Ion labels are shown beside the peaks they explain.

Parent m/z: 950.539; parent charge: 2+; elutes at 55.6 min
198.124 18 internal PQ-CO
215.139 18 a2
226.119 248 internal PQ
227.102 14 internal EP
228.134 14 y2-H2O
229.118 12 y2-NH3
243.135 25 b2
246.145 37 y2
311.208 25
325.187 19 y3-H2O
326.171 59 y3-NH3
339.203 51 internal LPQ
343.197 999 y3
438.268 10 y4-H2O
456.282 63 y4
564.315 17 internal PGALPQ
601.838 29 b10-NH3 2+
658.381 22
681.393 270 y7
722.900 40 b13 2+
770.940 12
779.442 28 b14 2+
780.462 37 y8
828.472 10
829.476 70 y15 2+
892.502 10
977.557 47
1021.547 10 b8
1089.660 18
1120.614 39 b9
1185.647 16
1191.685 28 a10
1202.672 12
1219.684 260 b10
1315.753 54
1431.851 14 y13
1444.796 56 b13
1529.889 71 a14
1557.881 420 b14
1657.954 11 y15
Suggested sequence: LEPEPRLWVVPGALPQV (almost certain, 99%)
PTMs: none | Calculated mass: 1899.0618 Da | Share of listed intensity explained: 93% | Neutral mass: 1899.063 Da | Residues the ladder does not order: L1-E2, P3-E4, P5-W8, P11-A13, Q16-V17

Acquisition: Peptide fragmentation: HCD. The sample consists of synthetic peptides.